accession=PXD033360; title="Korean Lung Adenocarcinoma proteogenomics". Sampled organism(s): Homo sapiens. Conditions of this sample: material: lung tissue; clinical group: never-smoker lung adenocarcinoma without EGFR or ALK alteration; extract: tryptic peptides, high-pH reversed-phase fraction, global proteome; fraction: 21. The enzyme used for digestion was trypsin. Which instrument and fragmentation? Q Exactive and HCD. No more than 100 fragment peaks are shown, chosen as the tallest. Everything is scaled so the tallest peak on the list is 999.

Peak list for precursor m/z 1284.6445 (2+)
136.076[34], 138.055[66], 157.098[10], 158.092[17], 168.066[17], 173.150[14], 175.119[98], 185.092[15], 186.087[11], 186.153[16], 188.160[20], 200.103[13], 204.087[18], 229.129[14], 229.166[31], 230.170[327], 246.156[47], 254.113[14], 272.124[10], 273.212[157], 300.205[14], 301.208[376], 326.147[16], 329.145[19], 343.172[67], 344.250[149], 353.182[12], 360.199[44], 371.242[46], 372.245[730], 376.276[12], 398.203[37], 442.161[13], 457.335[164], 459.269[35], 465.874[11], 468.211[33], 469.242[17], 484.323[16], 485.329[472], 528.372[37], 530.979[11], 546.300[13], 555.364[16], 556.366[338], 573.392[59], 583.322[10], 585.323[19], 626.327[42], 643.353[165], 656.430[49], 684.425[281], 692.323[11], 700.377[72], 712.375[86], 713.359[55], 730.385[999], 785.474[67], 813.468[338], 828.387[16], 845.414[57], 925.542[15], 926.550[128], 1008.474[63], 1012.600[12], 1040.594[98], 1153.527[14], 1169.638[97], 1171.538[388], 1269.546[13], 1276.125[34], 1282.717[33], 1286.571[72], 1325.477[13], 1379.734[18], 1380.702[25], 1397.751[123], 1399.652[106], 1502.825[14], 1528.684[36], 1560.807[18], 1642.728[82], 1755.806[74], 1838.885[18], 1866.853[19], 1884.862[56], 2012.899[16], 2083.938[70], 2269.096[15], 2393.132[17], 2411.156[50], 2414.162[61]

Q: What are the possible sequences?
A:
#1 (tmt)-AAIAQELNELDYYDSPSVNAR: 99%

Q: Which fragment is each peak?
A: 175.119 [y1]; 246.156 [y2]; 360.199 [y3]; 459.269 [y4]; 546.300 [y5]; 643.353 [y6]; 730.385 [y7]; 845.414 [y8]; 1008.474 [y9]; 1171.538 [y10]; 1286.571 [y11]; 1399.652 [y12]; 1528.684 [y13]; 1642.728 [y14]; 1755.806 [y15]; 1884.862 [y16]; 301.208 [b1]; 372.245 [b2]; 485.329 [b3]; 556.366 [b4]; 684.425 [b5]; 813.468 [b6]; 926.550 [b7]; 1040.594 [b8]; 1169.638 [b9]; 1282.717 [b10]; 1397.751 [b11]; 1560.807 [b12]; 158.092 [y1-17]; 229.129 [y2-17]; 343.172 [y3-17]; 626.327 [y6-17]; 712.375 [y7-18]; 713.359 [y7-17]; 828.387 [y8-17]; 1153.527 [y10-18]; 1269.546 [y11-17]; 1866.853 [y16-18]; 1379.734 [b11-18]; 273.212 [a1]; 344.250 [a2]; 457.335 [a3]; 528.372 [a4]; 656.430 [a5]; 785.474 [a6]; 1012.600 [a8]; 1276.125 [precursor-17^2+]; 157.098 [internal SP-28]; 185.092 [internal SP]; 186.087 [internal NA]; 200.103 [internal AQ]; 254.113 [internal SPS-18]; 272.124 [internal SPS]; 329.145 [internal AQE]; 398.203 [internal PSVN]; 442.161 [internal DYY]; 469.242 [internal PSVNA]; 136.076 [imm Y]; 230.170 [tag ion]